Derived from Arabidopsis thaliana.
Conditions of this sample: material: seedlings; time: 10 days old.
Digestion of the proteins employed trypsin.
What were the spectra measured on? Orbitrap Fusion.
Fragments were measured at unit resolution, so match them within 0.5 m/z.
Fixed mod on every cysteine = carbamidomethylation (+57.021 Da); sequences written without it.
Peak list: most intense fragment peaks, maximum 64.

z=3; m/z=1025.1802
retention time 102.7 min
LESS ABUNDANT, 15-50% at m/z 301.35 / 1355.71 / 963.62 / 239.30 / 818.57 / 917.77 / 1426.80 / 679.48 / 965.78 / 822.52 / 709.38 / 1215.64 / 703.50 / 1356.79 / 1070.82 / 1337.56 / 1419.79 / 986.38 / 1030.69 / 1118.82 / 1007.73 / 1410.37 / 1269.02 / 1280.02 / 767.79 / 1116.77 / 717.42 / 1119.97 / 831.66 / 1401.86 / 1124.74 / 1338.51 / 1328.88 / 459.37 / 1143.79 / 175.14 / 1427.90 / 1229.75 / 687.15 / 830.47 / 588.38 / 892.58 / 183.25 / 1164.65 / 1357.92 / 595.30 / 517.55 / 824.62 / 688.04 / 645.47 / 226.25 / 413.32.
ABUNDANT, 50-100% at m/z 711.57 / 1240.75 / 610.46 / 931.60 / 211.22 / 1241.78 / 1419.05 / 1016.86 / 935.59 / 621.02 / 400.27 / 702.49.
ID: QEVHTN[Deamidated]GPVLDDDILADPLVIDAIENEK (very weak, 35%); QEVHTN[Deamidated]GPVLDDDIIADPLVIDAIENEK (very weak, 35%); none of these (very weak, 30%)
The sequence fits with Ile and with Leu.
Precursor neutral mass: 3072.519 Da
Peaks accounted for, assuming the first: b(5)+ 595.30, y(11)++ 621.02, y(6)+ 703.50, b(13)++ 711.57, b(14)++ 767.79, y(7)+ 818.57, b(15)++ 824.62, b(17)++ 917.77, y(8)+ 931.60, b(9)+ 963.62, y(9)+ 1030.69, y(10)+ 1143.79, y(11)+ 1240.75, y(11)+ 13C 1241.78, y(12)+ 1355.71, y(12)+ 13C 1356.79, y(13)+ 1426.80, y(13)+ 13C 1427.90